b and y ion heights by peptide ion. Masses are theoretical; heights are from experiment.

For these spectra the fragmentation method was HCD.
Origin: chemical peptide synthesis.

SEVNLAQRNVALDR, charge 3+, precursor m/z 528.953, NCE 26
175.119   40 = y1
217.082   350 = b2
316.150   50 = b3
403.230   30 = y3
422.243   30 = y7²⁺
430.193   30 = b4
474.267   120 = y4
486.273   70 = y8²⁺
506.762   20 = b9²⁺
521.791   340 = y9²⁺
543.277   30 = b5
556.296   20 = b10²⁺
573.336   10 = y5
578.333   190 = y10²⁺
635.355   700 = y11²⁺
684.889   1000 = y12²⁺
687.378   20 = y6
749.410   40 = y13²⁺

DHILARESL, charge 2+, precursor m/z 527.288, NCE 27
110.071   30 = immonium H
132.102   30 = y1
219.134   20 = y2
253.093   1000 = b2
353.703   20 = b6²⁺
366.177   470 = b3
418.225   50 = b7²⁺
461.741   150 = b8²⁺
469.775   240 = y8²⁺
479.261   80 = b4
504.278   80 = y4
550.298   30 = b5
575.315   310 = y5
688.399   890 = y6
801.483   880 = y7
835.442   20 = b7
922.474   30 = b8

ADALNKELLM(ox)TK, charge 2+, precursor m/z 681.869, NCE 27
147.113   110 = y1
187.071   110 = b2
248.160   280 = y2
258.108   560 = b3
371.193   110 = b4
395.196   230 = y3
439.754   20 = y7²⁺
485.235   80 = b5
496.776   160 = y8²⁺
508.280   160 = y4
553.318   190 = y9²⁺
558.292   20 = b10²⁺
588.836   1000 = y10²⁺
608.816   20 = b11²⁺
613.330   40 = b6
621.364   170 = y5
646.350   140 = y11²⁺
742.373   90 = b7
750.407   280 = y6
855.457   110 = b8
878.502   190 = y7
968.541   90 = b9
992.544   280 = y8
1105.629   40 = y9
1115.577   50 = b10
1176.666   20 = y10
1216.624   20 = b11

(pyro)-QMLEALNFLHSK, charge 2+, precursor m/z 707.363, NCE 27
147.113   110 = y1
234.145   550 = y2
243.080   40 = b2
356.164   1000 = b3
371.204   660 = y3
373.203   10 = y6²⁺
429.745   30 = y7²⁺
465.264   210 = y8²⁺
484.288   330 = y4
485.206   900 = b4
529.785   390 = y9²⁺
556.244   930 = b5
586.327   410 = y10²⁺
631.356   370 = y5
651.847   10 = y11²⁺
669.328   210 = b6
745.399   1000 = y6
783.371   60 = b7
858.483   710 = y7
929.520   780 = y8
1043.523   20 = b9
1058.563   260 = y9
1171.647   30 = y10
1180.582   130 = b10
1267.614   50 = b11

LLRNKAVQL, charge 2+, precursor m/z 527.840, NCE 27
227.175   50 = b2
260.160   460 = y2
313.211   20 = b5²⁺
348.729   100 = b6²⁺
359.229   100 = y3
383.277   70 = b3
398.264   240 = b7²⁺
414.756   30 = y7²⁺
430.266   10 = y4
462.293   620 = b8²⁺
471.298   800 = y8²⁺
497.319   40 = b4
558.361   10 = y5
625.414   210 = b5
672.404   20 = y6
696.452   320 = b6
795.520   1000 = b7
828.505   50 = y7
923.578   20 = b8
941.589   30 = y8

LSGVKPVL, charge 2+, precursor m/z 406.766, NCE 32
132.102   240 = y1
201.123   360 = b2
231.170   70 = y2
258.145   40 = b3
328.223   1000 = y3
357.213   50 = b4
456.318   460 = y4
555.386   50 = y5
582.361   50 = b6
612.408   310 = y6
681.429   140 = b7
699.440   680 = y7

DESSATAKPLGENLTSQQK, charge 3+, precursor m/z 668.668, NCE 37
147.113   90 = y1
245.077   1000 = b2
275.171   160 = y2
332.109   140 = b3
403.230   40 = y3
490.262   330 = y4
591.310   520 = y5
607.822   140 = y11²⁺
671.870   120 = y12²⁺
704.394   160 = y6
707.388   90 = y13²⁺
757.912   30 = y14²⁺
793.431   30 = y15²⁺
818.437   180 = y7
836.947   20 = y16²⁺
880.463   50 = y17²⁺
887.411   20 = b9
947.479   50 = y8
1004.501   240 = y9
1057.516   20 = b11
1117.585   90 = y10
1186.559   20 = b12
1214.638   880 = y11
1342.733   40 = y12
1413.770   10 = y13

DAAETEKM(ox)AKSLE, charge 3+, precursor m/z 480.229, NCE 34
148.060   710 = y1
187.071   1000 = b2
258.108   132 = b3
261.145   316 = y2
348.177   79 = y3
411.723   132 = y7²⁺
476.271   105 = y4
526.768   395 = y9²⁺
547.309   158 = y5
591.290   263 = y10²⁺
626.808   631 = y11²⁺
662.327   53 = y12²⁺
694.344   105 = y6
822.439   53 = y7
951.482   26 = y8
1052.529   53 = y9